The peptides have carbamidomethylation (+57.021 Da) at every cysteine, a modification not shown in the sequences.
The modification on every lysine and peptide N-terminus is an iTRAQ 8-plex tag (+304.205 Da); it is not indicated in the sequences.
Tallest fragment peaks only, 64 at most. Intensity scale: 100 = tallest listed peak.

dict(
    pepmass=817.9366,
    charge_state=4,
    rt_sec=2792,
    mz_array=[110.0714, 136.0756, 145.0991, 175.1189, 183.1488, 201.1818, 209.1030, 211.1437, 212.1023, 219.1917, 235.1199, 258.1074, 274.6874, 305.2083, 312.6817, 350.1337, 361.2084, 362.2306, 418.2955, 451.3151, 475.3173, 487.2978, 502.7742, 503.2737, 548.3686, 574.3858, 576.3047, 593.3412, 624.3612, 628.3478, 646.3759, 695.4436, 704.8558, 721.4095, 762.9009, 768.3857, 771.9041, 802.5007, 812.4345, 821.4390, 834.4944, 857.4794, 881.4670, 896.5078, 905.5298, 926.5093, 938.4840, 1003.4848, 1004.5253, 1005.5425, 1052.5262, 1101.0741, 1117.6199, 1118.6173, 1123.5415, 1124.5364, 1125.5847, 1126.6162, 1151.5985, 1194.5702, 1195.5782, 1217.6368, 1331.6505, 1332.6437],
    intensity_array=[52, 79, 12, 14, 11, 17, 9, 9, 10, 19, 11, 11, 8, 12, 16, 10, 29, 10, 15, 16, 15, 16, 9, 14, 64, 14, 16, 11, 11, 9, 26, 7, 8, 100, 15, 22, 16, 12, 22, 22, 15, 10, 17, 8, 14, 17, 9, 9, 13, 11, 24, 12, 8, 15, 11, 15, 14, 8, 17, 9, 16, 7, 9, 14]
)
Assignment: GIVLDSGDGVSHTVPIYEGYALPHAIQR
Chance of being right: 0.99
Mods: only the fixed ones; Chemical formula: C140[13C]7H230N39[15N]O44; Theoretical neutral mass: 3267.7195 Da; Error: -0.7 ppm; Termini: one end was not made by the enzyme; Residues the ladder does not order: L4-D5, S6-T13, P15-I16, Y17-G19, A25-Q27
Peak assignments: 110.0714 [imm. H], 136.0756 [imm. Y], 175.1189 [y1], 183.1488 [internal PI-CO], 209.1030 [internal HA], 211.1437 [internal PI], 235.1199 [internal PH], 312.6817 [y5^2+], 350.1337 [internal YEG], 361.2084 [y6^2+], 362.2306 [b1], 475.3173 [b2], 487.2978 [y4], 574.3858 [b3], 624.3612 [y5], 721.4095 [y6], 762.9009 [b13-H2O^2+], 771.9041 [b13^2+], 802.5007 [b5], 812.4345 [b14-H2O^2+], 821.4390 [b14^2+], 834.4944 [y7], 905.5298 [y8], 926.5093 [b16^2+], 1101.0741 [b19^2+]

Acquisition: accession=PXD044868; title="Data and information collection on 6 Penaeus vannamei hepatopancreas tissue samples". Source species: Penaeus vannamei. Conditions of this sample: material: hepatopancreas; treatment: white spot syndrome virus infection; time: 12 h post infection. Proteolysis: trypsin. The data come from Q Exactive HF.